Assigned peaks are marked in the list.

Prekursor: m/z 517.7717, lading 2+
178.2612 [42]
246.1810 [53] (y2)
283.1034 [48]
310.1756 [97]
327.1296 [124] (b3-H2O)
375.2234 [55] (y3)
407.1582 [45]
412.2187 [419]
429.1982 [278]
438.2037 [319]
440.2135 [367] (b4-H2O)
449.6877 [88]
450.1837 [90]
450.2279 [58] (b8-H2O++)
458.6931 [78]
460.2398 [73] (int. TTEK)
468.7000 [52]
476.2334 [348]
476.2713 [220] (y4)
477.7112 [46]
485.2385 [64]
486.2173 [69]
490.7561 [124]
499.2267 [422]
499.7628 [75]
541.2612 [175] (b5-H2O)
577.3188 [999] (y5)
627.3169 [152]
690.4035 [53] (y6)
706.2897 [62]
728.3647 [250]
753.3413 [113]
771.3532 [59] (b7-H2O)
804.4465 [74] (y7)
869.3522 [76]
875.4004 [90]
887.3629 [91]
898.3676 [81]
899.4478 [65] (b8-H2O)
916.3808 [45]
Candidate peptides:
* ETNITTEKV - 0.99
Modified residues: none | Elemental formula: C43H75N11O18 | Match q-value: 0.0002 | Source protein: Kinesin-like protein KIF1A (KIF1A, Q12756) | Position in protein: 233-241 | Organism: Homo sapiens | Order not fixed by the main ion series: E1-T2, K8-V9

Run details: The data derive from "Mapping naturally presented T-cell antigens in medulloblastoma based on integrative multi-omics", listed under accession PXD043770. The analysed material came from Homo sapiens. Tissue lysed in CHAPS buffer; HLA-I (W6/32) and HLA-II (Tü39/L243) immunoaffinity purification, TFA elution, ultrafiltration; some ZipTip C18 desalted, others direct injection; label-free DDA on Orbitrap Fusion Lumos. Sample details: material: brain tumor tissue; clinical group: medulloblastoma; extract: HLA class I immunoprecipitation (W6/32). Protease treatment was omitted before the peptides were measured. Setup: Orbitrap Fusion Lumos, CID.